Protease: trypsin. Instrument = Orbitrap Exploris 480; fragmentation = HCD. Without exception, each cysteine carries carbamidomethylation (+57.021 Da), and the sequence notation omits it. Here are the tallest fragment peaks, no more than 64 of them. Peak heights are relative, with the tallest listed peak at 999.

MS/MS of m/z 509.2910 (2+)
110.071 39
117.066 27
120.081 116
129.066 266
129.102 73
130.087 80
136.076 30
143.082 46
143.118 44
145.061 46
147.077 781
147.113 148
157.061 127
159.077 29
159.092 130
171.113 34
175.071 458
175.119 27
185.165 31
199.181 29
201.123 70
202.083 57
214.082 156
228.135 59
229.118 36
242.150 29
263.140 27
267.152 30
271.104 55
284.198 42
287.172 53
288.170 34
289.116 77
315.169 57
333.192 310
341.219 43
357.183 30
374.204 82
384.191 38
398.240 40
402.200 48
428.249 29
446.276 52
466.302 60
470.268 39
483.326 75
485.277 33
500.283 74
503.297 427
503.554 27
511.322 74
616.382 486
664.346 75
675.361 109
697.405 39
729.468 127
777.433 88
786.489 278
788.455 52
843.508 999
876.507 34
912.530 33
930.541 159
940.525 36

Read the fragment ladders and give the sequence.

The precursor ion at m/z 509.2910 carries charge 2+, so its neutral mass is 1016.567 Da.

y ladder as read from the C-terminus, with water plus a proton (19.018) as the base:
y1 147.113: +128.095 = K
y2 333.192: +186.079 = W
y3 446.276: +113.084 = L/I
y4 503.297: +57.021 = G
y5 616.382: +113.085 = L/I
y6 729.468: +113.086 = L/I
y7 786.489: +57.021 = G
y8 843.508: +57.019 = G
y9 930.541: +87.033 = S
Taking the last y ion from MH+ leaves 87.03 = S

b fragments, read from the N-terminus, starting with one proton (1.007):
b2 175.071: +174.064 = maybe S + S
b? 289.116: +114.045 = maybe N, or G + G
b? 402.200: +113.084 = L/I

Peptide: SSGGLLGLWK | calculated mass: 1016.565 Da. Telling L from I takes more than these masses.

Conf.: firm
What each peak is: 117.066 = SG-CO internal | 129.102 = y1-H2O | 130.087 = y1-NH3 | 143.118 = GL-CO internal | 145.061 = SG internal | 147.077 = a2 | 147.113 = y1 | 157.061 = b2-H2O | 159.092 = immonium W | 171.113 = GL internal | 175.071 = b2 | 202.083 = SGG internal | 214.082 = b3-H2O | 228.135 = GGL internal | 271.104 = b4-H2O | 284.198 = GLL internal | 289.116 = b4 | 315.169 = SGGL internal | 333.192 = y2 | 341.219 = GGLL internal | 374.204 = a5 | 384.191 = b5-H2O | 402.200 = b5 | 446.276 = y3 | 500.283 = precursor-H2O^2 | 503.297 = y4 | 616.382 = y5 | 729.468 = y6 | 786.489 = y7 | 843.508 = y8 | 912.530 = y9-H2O | 930.541 = y9